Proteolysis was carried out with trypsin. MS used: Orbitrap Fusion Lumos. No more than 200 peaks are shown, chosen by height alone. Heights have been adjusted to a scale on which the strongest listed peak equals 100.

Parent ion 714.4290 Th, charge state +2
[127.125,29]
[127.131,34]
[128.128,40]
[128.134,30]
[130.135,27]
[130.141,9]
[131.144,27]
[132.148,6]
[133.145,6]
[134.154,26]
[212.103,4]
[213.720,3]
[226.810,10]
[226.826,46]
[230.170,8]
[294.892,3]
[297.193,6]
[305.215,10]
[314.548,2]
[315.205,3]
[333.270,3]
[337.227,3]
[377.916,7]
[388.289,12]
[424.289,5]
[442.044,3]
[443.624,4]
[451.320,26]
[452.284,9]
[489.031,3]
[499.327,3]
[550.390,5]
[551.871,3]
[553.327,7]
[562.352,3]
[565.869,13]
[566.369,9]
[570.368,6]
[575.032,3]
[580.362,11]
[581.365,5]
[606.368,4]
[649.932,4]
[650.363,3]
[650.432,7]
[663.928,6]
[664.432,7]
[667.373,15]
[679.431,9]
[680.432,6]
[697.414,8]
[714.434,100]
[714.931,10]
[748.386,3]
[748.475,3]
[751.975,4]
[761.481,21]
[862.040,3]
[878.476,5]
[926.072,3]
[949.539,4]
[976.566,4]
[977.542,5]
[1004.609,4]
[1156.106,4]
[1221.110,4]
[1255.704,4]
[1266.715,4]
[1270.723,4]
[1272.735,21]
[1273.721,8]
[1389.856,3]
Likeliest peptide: [TMTpro]-FTNPNVK[TMTpro]
Estimated probability: 99%
Next best: none in contention
PTMs: a TMTpro tag on the N-terminus and a TMTpro tag on K7; Calculated monoisotopic mass: 1426.8429 Da; Precursor mass error: +0.4 ppm; Bond coverage: 6 of 6; Residues the ladder does not order: none
Marked peaks: tag reporter = 127.13 | tag reporter = 127.13 | tag reporter = 128.13 | tag reporter = 128.13 | tag reporter = 130.14 | tag reporter = 130.14 | tag reporter = 131.14 | tag reporter = 132.15 | tag reporter = 133.15 | tag reporter = 134.15 | intact tag = 305.22 | a1 = 424.29 | y1 = 451.32 | b1 = 452.28 | y2 = 550.39 | b2 = 553.33 | y3 = 664.43 | b3 = 667.37 | prec^2 = 714.43 | prec^2 13C = 714.93 | y4 = 761.48 | b5 = 878.48 | a6 = 949.54 | y6 = 976.57 | b6 = 977.54